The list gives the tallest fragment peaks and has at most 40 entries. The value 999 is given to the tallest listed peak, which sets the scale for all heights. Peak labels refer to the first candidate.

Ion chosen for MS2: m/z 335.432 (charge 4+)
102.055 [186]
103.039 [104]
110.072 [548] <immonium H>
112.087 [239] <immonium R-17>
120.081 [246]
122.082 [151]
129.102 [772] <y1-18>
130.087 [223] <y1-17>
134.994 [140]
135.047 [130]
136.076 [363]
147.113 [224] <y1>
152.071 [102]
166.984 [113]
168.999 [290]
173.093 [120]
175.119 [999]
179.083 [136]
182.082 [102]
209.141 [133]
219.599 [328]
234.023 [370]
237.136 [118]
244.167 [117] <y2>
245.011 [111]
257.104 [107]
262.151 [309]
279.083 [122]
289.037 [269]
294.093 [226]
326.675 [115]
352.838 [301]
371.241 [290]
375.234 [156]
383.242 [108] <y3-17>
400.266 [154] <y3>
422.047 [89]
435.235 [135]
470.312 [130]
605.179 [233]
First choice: KC[Carbamidomethyl]GHTNQLRPK
Match probability: 90%
Theoretical neutral mass: 1337.6986 Da | Bonds covered: 3 of 10 | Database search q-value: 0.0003 | Source protein: Ubiquitin-ribosomal protein eL40A fusion protein (RPL40A, P0CH08) | Position in protein: 114-124 | Neutral mass: 1337.699 Da | Stretches of unproven order: K1-L8

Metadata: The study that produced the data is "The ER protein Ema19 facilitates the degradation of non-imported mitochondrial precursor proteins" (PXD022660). Species in the dataset: Chlamydomonas reinhardtii and Saccharomyces cerevisiae. The peptides come from proteins digested with trypsin. Acquisition was done on Q Exactive HF. Fragments with a clear isotope pattern were recalculated as singly charged ions.